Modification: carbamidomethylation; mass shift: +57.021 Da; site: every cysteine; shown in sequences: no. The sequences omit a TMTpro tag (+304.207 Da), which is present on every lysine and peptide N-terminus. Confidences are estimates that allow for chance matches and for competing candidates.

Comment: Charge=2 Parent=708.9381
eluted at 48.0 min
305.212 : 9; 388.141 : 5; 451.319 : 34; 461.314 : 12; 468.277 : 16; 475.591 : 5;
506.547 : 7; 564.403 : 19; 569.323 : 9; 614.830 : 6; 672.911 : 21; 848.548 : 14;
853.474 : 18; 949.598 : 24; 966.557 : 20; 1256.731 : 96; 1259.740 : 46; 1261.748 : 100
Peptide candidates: {"YTGNIIK": 0.95}
Mods: only the fixed ones
Formula: C53[13C]14H111N11[15N]4O17
Theoretical neutral mass: 1415.8633 Da
Error: -1.2 ppm
Matched intensity: 35%
Source protein: Serine palmitoyltransferase 2 (SPTLC2, O15270)
Position in protein: 162-168
Precursor neutral mass: 1415.862 Da
Residues the ladder does not order: G3-I5
Matched peaks:
305.212 : 9 tag ion; 388.141 : 5 unknown; 451.319 : 34 y1; 461.314 : 12 unknown; 468.277 : 16 b1; 475.591 : 5 unknown;
506.547 : 7 unknown; 564.403 : 19 y2; 569.323 : 9 b2; 614.830 : 6 unknown; 672.911 : 21 unknown; 848.548 : 14 y5;
853.474 : 18 b5; 949.598 : 24 y6; 966.557 : 20 b6; 1256.731 : 96 unknown; 1259.740 : 46 unknown; 1261.748 : 100 unknown

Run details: The sample was prepared from Homo sapiens. Experimental condition: run type: fraction series; extract: whole proteome (no phospho-enrichment); tmt channels: vehicle (DMSO) or ALK inhibitor (AL1), monoculture or coculture with fibroblasts, 4 replicates each; fraction: 21. The digesting enzyme was trypsin. Instrument = Q Exactive.